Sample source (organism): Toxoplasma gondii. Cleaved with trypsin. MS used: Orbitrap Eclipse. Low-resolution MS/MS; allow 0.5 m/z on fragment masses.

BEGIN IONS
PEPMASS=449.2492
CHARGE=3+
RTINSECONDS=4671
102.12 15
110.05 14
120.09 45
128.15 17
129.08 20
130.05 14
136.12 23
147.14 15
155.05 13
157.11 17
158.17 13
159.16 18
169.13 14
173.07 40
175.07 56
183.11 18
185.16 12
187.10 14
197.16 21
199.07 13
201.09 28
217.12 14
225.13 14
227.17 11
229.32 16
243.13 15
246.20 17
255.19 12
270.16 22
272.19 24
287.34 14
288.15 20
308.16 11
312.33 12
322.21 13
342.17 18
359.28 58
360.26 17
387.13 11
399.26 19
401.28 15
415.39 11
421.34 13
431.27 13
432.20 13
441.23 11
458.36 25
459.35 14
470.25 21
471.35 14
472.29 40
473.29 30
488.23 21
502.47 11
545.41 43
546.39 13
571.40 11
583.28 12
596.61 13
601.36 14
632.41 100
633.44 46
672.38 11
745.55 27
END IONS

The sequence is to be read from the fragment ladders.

The precursor, m/z 449.2492 with charge state 3+, has neutral mass 1344.726 Da.

y ions read from the C-terminal end; the starting point is water plus a proton (19.018):
y1 175.07: +156.05 = R
y2 246.20: +71.13 = A
y3 359.28: +113.08 = L/I
y4 458.36: +99.08 = V
y5 545.41: +87.05 = S
y6 632.41: +87.00 = S
y7 745.55: +113.14 = L/I
What remains between the final y ion and the whole peptide (MH+)? 600.18 = a gap that this step does not resolve

b ladder (N-terminus first), start = proton (1.007):
b2 201.09: +200.08 = perhaps A + E, or L/I + S, or T + V (order unknown)
b3 272.19: +71.10 = A
b5 488.23: +216.04 = perhaps D + T, or E + S (order unknown)
b6 601.36: +113.13 = L/I

Putting the steps together: <gap 200.08>A<gap 216.04>LLSSVLAR. This is not a full sequence. Each L may be isoleucine.

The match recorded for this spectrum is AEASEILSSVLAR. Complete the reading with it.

200.08 Da is AE, whose residues add up to 200.080.
216.04 Da is SE, whose residues add up to 216.075.
The peptide's calculated mass is 1344.725 Da.

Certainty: confident, 99%
Interpreted peaks:
ion	m/z
y1	175.07
y2	246.20
y3	359.28
y4	458.36
y5	545.41
y6	632.41
y7	745.55
b2	201.09
b3	272.19
b5	488.23
b6	601.36
b8^2+	401.28
y1-H2O	157.11
b2-H2O	183.11
b5-H2O	470.25
b6-H2O	583.28
a2	173.07
y3 M+1	360.26
y5 M+1	546.39
y6 M+1	633.44